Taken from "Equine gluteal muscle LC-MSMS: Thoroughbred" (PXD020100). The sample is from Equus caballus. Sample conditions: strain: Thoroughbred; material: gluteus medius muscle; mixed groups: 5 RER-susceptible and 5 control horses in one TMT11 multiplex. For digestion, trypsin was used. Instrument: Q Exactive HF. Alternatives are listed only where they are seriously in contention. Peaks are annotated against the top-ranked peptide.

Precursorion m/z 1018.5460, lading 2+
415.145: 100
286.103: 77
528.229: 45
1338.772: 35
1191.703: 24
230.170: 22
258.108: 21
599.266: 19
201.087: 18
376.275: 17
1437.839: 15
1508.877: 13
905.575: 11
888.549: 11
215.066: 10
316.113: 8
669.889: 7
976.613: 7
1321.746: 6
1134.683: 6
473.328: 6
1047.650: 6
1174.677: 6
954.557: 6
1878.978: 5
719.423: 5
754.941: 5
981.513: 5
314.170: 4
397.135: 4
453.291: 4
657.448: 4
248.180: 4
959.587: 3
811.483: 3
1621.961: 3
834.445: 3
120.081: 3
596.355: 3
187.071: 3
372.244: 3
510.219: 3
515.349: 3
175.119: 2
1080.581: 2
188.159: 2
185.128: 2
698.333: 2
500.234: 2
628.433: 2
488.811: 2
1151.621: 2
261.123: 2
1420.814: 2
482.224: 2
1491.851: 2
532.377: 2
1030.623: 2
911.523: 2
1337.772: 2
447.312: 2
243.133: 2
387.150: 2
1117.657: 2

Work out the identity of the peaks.
120.08 imm F | 185.13 internal LA | 187.07 a2 | 201.09 internal AE | 215.07 b2 | 230.17 tag ion | 243.13 internal EL | 258.11 a3 | 261.12 internal PY | 286.10 b3 | 314.17 internal AEL | 316.11 internal DAE | 376.28 y1 | 387.15 a4 | 397.14 b4-H2O | 415.15 b4 | 500.23 a5 | 510.22 b5-H2O | 515.35 y2-NH3 | 528.23 b5 | 532.38 y2 | 596.36 y9^2 | 599.27 b6 | 628.43 y3-NH3 | 669.89 y10^2 | 698.33 b7 | 719.42 y11^2 | 754.94 y12^2 | 811.48 y13^2 | 888.55 y5-NH3 | 905.58 y5 | 911.52 y15^2 | 959.59 y6-NH3 | 976.61 y6 | 1030.62 y7-NH3 | 1047.65 y7 | 1117.66 y8-NH3 | 1134.68 y8 | 1174.68 y9-NH3 | 1191.70 y9 | 1321.75 y10-NH3 | 1338.77 y10 | 1420.81 y11-NH3 | 1437.84 y11 | 1491.85 y12-NH3 | 1508.88 y12 | 1621.96 y13

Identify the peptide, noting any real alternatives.
(ac)-GDAELAVFGSAAPYLRK(tmt), high